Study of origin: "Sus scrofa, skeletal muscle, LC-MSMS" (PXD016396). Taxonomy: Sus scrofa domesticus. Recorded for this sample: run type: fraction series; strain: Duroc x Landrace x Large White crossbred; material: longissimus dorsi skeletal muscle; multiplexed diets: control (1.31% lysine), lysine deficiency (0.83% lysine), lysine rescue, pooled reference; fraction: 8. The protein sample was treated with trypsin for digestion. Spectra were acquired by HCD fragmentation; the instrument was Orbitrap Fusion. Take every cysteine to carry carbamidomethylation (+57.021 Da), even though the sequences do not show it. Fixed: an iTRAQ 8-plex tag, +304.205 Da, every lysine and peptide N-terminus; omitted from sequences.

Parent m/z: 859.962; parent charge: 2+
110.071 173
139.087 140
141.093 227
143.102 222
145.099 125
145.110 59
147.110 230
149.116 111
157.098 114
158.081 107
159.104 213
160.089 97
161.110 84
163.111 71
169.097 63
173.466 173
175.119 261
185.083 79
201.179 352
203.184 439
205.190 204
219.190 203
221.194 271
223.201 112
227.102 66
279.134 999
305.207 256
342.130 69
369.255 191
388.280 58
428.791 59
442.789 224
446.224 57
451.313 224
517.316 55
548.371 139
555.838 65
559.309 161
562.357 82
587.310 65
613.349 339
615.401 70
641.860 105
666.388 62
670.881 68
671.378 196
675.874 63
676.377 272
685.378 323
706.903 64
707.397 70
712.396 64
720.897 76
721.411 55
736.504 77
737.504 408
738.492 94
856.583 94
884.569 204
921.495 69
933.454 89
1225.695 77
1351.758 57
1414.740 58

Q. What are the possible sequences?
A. KFPEDGSAPY
Estimated probability: 99%
Other candidates: none

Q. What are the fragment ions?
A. 279.134 -> y2, 342.130 -> internal PED, 613.349 -> b5^2+, 641.860 -> b6^2+, 676.377 -> b7-18^2+, 685.378 -> b7^2+, 712.396 -> b8-17^2+, 720.897 -> b8^2+, 737.504 -> b1, 856.583 -> a2, 884.569 -> b2, 1225.695 -> b5, 1351.758 -> b7-18